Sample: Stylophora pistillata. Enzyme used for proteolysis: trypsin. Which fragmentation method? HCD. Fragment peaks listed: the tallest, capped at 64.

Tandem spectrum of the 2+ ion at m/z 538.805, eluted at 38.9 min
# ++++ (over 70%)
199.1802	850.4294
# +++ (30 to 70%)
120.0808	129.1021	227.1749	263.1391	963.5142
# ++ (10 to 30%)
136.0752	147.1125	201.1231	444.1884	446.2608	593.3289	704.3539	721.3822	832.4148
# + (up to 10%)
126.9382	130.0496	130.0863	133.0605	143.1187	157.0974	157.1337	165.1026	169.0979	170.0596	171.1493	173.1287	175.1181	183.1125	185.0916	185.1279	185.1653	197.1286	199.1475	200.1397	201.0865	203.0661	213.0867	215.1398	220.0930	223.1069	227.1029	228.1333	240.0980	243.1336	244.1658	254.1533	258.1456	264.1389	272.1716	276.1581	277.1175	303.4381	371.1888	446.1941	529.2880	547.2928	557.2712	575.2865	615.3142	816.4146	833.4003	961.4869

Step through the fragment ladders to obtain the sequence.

Neutral mass 1075.595 Da (precursor m/z 538.805, 2+).

Starting from water plus a proton (19.018), the y series reads from the C-terminus:
y1 147.1125: +128.0947 = K
y2 276.1581: +129.0456 = E
y4 446.2608: +170.1027 = a gap that could be A + V, or G + L/I
y5 593.3289: +147.0681 = F
y6 721.3822: +128.0533 = Q
y7 850.4294: +129.0472 = E
y8 963.5142: +113.0848 = L/I
Last y ion to whole peptide (MH+): 113.09 = L/I

Putting the steps together: LLEQF[gap 170.1027]EK. This is not a full sequence. Leu and Ile weigh the same, so both are written L.

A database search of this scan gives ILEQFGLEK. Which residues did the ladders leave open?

- GL: calculated 170.106, observed 170.1027
Calculated mass 1075.591 Da; observed 1075.595 Da.

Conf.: firm
Fragment assignments: 120.0808 [immonium F]; 129.1021 [y1-18]; 130.0863 [y1-17]; 147.1125 [y1]; 199.1802 [a2]; 215.1398 [internal-LE-28]; 227.1749 [b2]; 243.1336 [internal-LE]; 258.1456 [y2-18]; 276.1581 [y2]; 446.2608 [y4]; 593.3289 [y5]; 704.3539 [y6-17]; 721.3822 [y6]; 832.4148 [y7-18]; 833.4003 [y7-17]; 850.4294 [y7]; 963.5142 [y8]